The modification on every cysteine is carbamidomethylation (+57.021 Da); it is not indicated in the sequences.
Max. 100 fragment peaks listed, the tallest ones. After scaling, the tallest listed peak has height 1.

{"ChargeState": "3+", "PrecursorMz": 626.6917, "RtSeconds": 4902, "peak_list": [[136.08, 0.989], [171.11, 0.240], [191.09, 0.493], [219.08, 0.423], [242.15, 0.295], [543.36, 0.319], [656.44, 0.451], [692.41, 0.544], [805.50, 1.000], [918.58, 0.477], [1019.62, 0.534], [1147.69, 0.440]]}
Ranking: {"M[+15.9949]ASAVAAIQTLLEFLKR": "90%"}
Elemental formula: C84H144N22O24S; Error: +4.7 ppm; Share of listed intensity explained: 72%; Bond coverage: 6 of 16; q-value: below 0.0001; Neutral mass: 1877.053 Da; Order taken from the database: M1-A2, S3-I8, E13-R17
Matched peaks: 171.11 AV internal, 191.09 a2, 219.08 b2, 242.15 IQ internal, 692.41 y5, 805.50 y6, 918.58 y7, 1019.62 y8, 1147.69 y9

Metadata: Sample origin: Mus musculus. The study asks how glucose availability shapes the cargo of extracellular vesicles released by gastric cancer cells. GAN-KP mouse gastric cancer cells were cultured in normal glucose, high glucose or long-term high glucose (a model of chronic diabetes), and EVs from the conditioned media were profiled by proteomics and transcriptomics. Recorded for this sample: strain: GAN-KP gastric cancer cells; material: extracellular vesicles from conditioned medium. The sample was digested using trypsin. The instrument was Q Exactive.